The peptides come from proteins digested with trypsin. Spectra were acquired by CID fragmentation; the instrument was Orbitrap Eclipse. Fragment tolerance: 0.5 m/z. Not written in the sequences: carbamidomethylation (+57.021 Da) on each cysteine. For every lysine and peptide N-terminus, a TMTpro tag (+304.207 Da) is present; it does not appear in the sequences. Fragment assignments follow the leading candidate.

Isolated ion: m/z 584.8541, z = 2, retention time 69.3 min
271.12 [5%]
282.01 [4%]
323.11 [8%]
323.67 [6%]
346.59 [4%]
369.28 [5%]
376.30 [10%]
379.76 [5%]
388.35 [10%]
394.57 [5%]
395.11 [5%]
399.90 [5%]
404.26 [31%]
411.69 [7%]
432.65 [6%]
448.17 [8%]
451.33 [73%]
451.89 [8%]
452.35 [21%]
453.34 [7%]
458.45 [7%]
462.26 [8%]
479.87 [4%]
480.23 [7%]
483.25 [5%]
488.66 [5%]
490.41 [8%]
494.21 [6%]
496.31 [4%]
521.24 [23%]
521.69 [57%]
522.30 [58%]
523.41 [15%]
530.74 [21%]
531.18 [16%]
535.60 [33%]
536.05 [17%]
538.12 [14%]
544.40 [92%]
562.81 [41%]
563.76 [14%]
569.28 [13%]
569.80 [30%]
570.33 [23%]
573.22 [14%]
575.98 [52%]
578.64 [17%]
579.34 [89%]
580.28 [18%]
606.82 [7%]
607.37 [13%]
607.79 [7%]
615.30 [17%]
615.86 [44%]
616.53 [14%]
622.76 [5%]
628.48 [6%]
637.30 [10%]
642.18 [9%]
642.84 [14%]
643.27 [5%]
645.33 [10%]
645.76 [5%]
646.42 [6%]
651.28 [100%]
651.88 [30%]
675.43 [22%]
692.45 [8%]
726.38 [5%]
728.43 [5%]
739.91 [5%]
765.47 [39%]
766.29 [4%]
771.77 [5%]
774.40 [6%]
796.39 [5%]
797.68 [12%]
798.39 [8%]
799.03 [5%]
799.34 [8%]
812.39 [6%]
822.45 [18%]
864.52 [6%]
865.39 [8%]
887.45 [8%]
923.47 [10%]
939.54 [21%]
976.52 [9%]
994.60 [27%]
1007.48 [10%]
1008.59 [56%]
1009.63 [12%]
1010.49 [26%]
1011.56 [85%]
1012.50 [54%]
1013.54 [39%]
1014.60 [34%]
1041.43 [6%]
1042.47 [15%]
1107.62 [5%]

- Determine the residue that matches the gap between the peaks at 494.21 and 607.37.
  They sit 113.16 apart, and that matches leucine or isoleucine (L/I) (residue mass 113.08).

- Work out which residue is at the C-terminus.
  It is arginine (R).

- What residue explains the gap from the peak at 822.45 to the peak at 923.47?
  The observed gap, 101.02, agrees with the residue mass of threonine (T), 101.05.

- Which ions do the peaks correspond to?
  544.40 b3-H2O; 575.98 parent-H2O++; 765.47 y7; 404.26 b1; 994.60 b7; 675.43 b4; 822.45 b5; 607.37 y5; 376.30 a1; 923.47 b6; 976.52 b7-H2O; 494.21 y4; 766.29 y7 M+1

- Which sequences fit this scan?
  VGTLFTAR
Est. probability: 99%
Next best: none in contention

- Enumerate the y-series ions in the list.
  y4, y5 and y7.

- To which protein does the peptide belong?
  Immediate-early protein 2 (KY5_6400c, A0A291QIN1), residues 46 to 53.

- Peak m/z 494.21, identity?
  m/z 494.21 is assigned as y4, that is, the last 4 residues (FTAR), charge 1+.

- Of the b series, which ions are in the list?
  b1, b4, b5, b6 and b7.